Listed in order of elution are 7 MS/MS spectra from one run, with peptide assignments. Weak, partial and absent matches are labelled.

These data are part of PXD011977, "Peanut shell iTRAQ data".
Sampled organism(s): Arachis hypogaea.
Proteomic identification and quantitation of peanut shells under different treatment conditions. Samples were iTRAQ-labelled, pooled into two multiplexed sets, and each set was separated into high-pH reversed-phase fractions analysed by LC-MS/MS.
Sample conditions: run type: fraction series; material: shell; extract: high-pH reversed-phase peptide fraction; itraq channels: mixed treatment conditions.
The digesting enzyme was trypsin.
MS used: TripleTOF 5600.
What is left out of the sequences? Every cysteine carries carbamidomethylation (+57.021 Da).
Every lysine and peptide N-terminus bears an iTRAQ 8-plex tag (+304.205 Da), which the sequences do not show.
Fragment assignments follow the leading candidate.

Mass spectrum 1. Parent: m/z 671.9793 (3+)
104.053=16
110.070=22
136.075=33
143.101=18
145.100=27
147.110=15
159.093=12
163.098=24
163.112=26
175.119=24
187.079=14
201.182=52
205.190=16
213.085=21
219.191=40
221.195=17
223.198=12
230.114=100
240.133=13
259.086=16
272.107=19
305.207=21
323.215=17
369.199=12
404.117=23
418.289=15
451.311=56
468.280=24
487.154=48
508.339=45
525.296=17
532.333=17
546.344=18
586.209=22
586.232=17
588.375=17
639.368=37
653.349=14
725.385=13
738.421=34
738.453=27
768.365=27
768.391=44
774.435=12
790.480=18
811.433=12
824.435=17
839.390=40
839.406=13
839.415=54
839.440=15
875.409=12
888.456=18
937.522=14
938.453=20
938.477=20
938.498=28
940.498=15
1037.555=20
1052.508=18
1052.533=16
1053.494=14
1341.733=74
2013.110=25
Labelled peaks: {"y2 +PN": 230.114, "b1 +Y": 468.280, "b2 +G": 525.296, "b3 +Q": 653.349, "b4 +D": 768.391, "b5 +A": 839.415, "b6 +V": 938.498, "b7 +N": 1052.533, "y2-NH3": 213.085, "imm(Y)": 136.075}
Top candidate: YGQDAVNVGDEGGFAPN - 0.99

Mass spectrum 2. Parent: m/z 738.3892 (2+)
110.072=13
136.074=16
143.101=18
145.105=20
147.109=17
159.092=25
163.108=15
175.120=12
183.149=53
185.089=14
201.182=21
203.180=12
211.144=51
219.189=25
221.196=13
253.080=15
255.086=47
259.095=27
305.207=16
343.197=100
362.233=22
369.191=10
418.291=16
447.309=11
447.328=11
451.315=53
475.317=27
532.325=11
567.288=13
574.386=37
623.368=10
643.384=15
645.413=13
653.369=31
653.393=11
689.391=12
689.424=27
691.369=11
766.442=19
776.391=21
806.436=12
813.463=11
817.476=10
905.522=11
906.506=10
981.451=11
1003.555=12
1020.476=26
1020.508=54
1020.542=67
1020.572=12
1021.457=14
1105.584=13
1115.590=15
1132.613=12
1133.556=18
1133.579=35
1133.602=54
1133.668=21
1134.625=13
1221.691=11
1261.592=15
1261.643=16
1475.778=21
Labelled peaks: {"y3 +PLN": 343.197, "b1 +G": 362.233, "b2 +I": 475.317, "b3 +V": 574.386, "b7": 1020.508, "b8 +L": 1133.602, "b8-H2O": 1115.590, "a2": 447.328}
Top candidate: GIVDSEDLPLN - 0.99

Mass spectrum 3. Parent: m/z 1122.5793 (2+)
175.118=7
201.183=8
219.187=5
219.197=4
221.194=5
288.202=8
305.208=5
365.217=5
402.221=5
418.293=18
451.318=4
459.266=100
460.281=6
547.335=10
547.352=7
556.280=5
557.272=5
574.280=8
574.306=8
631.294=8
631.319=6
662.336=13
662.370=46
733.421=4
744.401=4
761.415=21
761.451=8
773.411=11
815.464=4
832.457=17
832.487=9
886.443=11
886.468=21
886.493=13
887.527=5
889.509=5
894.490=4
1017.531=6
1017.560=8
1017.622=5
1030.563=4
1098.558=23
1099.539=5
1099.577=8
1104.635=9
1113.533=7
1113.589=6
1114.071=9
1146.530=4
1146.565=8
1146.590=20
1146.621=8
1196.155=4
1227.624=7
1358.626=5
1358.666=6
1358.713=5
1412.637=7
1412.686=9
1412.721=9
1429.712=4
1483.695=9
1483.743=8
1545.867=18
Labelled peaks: {"y1 +R": 175.118, "y5": 459.266, "y6 +N[Deamidated]": 574.306, "y7 +G": 631.319, "y8 +L": 744.401, "y10 +AA": 886.468, "y12 +PD": 1098.558, "y15 +GQE": 1412.686, "y16 +A": 1483.695, "b1 +L": 418.293, "b2 +E": 547.335, "b3 +D": 662.370, "b5 +VA": 832.457, "b6 +G": 889.509, "b7 +Q": 1017.560, "b8 +E": 1146.590, "b10 +PD": 1358.666, "b11 +A": 1429.712, "y6-NH3": 557.272, "b12-NH3": 1483.743, "parent-H2O(2+)": 1113.589, "parent-NH3(2+)": 1114.071}
Top candidate: LEDVAGQEPDAALGN[Deamidated]GGLGR - 0.90

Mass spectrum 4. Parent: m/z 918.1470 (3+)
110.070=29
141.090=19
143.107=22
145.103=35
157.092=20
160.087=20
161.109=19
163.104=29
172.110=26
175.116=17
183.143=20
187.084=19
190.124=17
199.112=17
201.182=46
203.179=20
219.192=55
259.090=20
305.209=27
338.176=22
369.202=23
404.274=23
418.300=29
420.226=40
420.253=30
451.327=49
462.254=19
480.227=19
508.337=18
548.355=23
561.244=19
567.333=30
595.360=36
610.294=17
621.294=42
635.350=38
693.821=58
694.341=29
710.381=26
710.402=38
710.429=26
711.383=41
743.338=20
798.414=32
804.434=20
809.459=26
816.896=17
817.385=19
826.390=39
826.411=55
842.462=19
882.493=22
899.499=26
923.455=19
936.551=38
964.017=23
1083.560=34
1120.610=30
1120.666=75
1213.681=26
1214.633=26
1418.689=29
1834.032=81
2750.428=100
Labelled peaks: {"y1 +K": 451.327, "y2 +G": 508.337, "y3 +S": 595.360, "y4 +N[Deamidated]": 710.402, "y6 +LL": 936.551, "y8 +PS": 1120.666, "y16(2+)": 964.017, "b4": 826.411, "b5 +P": 923.455, "b10(2+)": 693.821, "b12(2+) +VF": 816.896, "a3": 635.350, "a4": 798.414, "int(PPGHGD)": 561.244, "imm(H)": 110.070}
Top candidate: DGWYPPGHGDVFPSLLN[Deamidated]SGK - 0.85

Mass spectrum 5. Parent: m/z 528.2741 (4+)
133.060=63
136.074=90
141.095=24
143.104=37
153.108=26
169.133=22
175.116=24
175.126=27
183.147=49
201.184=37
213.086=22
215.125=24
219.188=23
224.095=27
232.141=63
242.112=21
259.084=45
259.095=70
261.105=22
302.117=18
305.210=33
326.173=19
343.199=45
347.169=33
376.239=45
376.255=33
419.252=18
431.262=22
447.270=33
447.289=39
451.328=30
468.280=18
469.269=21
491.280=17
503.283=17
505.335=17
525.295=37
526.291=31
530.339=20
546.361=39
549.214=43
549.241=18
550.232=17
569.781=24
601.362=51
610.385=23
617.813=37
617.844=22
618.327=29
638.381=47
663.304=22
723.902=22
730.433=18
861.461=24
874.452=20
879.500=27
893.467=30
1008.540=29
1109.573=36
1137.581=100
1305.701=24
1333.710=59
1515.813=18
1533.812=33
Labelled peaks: {"y1 +N": 133.060, "y3 +PL": 343.199, "b5": 861.461, "b6 +F": 1008.540, "b7 +E": 1137.581, "b8(2+) +P": 617.813, "b9 +V": 1333.710, "b10(2+) +L": 723.902, "b11 +S": 1533.812, "y3-NH3": 326.173, "b11-H2O": 1515.813, "b13-H2O(2+)": 874.452, "a9": 1305.701, "cleaved tag": 305.210}
Top candidate: GIDRDFEPVLSMTPLN at M+2 - 0.98

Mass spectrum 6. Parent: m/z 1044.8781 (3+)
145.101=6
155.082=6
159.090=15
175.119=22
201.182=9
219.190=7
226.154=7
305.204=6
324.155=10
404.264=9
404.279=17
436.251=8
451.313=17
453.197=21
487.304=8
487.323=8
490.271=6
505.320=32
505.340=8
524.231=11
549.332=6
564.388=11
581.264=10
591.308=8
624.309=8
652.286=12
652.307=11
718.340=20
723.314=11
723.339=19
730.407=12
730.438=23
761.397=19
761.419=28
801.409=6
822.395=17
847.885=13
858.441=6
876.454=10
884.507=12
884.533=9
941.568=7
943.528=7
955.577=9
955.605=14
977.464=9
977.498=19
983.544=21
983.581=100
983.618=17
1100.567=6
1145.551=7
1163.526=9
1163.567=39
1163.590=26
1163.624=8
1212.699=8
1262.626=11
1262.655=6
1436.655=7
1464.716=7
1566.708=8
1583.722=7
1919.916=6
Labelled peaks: {"y1 +K": 451.313, "y2 +L": 564.388, "y5 +YDV": 941.568, "b1 +M": 436.251, "b2 +I": 549.332, "b4 +HN[Deamidated]": 801.409, "b5 +G": 858.441, "b7 +IE": 1100.567, "b10(2+) +YGD": 718.340, "b11 +M": 1566.708, "b12(2+) +Q": 847.885, "b9-NH3(2+)": 652.307}
Top candidate: MIHN[Deamidated]GIEYGDMQLIAEAYDVLK - 0.90

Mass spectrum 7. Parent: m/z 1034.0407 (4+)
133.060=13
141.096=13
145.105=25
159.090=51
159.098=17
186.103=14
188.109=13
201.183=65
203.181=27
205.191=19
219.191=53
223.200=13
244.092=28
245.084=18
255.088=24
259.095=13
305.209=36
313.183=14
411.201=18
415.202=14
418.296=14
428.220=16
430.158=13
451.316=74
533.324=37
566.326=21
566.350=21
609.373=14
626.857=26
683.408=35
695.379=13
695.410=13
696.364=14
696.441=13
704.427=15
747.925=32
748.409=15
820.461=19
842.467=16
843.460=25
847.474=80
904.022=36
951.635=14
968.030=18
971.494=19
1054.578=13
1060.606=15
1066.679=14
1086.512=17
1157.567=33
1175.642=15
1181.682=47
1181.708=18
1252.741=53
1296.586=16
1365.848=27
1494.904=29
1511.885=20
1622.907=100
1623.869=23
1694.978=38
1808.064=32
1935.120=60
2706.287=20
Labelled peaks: {"y1 +K": 451.316, "y2 +D": 566.350, "y3 +E": 695.379, "y4 +F": 842.467, "y5 +E": 971.494, "y6 +D": 1086.512, "y7 +A": 1157.567, "b3 +TKI": 951.635, "b4 +D": 1066.679, "b5 +D": 1181.708, "b6 +A": 1252.741, "b6(2+)": 626.857, "b7(2+) +I": 683.408, "b8(2+) +E": 747.925, "b9 +Q": 1622.907, "b10(2+) +A": 847.474, "b11(2+) +I": 904.022, "b12 +Q": 1935.120, "b12(2+)": 968.030, "int(QAI)": 313.183, "imm(W)": 159.090, "cleaved tag": 305.209}
Top candidate: TKIDDAIEQAIQWLDANQLAEADEFEDK at M+1 - 0.70; else TKIDDAIEQAIQWLDAN[Deamidated]QLAEADEFEDK - 0.15; else TKIDDAIEQAIQ[Deamidated]WLDANQLAEADEFEDK - 0.10
The 1 Da shift has two readings: isotope or deamidation.